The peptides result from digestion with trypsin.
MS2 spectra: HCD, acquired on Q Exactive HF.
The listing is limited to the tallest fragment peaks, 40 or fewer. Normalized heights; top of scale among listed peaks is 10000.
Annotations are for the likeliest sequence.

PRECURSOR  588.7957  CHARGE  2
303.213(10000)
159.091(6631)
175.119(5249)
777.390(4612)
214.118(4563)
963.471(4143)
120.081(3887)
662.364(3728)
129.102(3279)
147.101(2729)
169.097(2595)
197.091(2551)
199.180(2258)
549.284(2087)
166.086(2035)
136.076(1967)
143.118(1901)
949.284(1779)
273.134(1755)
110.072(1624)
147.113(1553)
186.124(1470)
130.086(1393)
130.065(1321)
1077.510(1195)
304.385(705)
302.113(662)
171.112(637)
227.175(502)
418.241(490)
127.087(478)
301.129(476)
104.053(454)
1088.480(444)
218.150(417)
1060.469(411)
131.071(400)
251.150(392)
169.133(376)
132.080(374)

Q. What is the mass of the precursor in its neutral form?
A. With 1.00728 as the proton mass, (m/z − 1.00728) × 2 = 1175.577 Da.

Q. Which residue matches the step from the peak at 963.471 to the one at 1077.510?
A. A gap of 114.039 fits asparagine (N), residue mass 114.043.

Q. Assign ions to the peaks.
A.
- 175.119: y1
- 303.213: y2
- 418.241: y3
- 549.284: y4
- 662.364: y5
- 777.390: y6
- 963.471: y7
- 1077.510: y8
- 214.118: b2
- 197.091: b2-NH3
- 186.124: a2
- 273.134: int. NW-CO
- 301.129: int. NW
- 302.113: int. WD
- 104.053: imm M
- 159.091: imm W

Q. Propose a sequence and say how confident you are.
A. VNWDLMDKR, very strong, 99%

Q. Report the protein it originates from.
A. Uncharacterized protein (PCOR1329_LOCUS14948, A0ABN9QV20, Prorocentrum cordatum), residues 633 to 641; number of other genes with the same peptide: 4.

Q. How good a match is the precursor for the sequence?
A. Compared with the calculated m/z (588.7951), the error amounts to +1.0 ppm.

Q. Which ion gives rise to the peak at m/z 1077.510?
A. The signal at m/z 1077.510 is annotated y8: the last 8 residues (NWDLMDKR), charge 1+.